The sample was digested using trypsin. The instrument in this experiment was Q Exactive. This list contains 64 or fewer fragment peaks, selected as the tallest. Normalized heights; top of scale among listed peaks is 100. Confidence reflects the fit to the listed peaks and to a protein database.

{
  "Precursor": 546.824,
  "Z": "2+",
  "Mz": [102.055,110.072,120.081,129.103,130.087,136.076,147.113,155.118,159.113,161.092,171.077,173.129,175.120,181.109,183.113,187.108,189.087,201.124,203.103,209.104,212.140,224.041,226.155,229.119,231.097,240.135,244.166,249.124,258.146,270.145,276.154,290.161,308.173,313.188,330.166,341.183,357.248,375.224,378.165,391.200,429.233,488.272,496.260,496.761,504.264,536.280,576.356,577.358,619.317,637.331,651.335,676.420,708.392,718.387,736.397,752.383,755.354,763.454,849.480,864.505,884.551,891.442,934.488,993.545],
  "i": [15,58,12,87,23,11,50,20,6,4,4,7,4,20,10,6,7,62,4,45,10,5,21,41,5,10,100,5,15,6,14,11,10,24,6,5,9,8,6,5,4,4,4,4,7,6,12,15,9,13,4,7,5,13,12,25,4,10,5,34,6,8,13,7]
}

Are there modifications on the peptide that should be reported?
No, none to report.

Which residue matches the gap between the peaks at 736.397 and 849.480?
Gap: 113.083 | Match: leucine or isoleucine (L/I) | Residue mass: 113.084

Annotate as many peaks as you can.
y1 +K = 147.11, y2 +P = 244.17, y3 +L = 357.25, y8 = 884.55, b2 +HA = 209.10, b3 +V = 308.17, b5 +ID = 536.28, b6 +T = 637.33, b7 +V = 736.40, b8 +L = 849.48, y1-H2O = 129.10, y1-NH3 = 130.09, y2-H2O = 226.16, b3-H2O = 290.16, b6-H2O = 619.32, b7-H2O = 718.39, a2 = 181.11, internal IDT = 330.17, internal VIDT = 429.23, imm H = 110.07

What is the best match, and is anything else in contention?
  HAVIDTVLPK (high, 99%)

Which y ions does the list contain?
y1, y2, y3 and y8.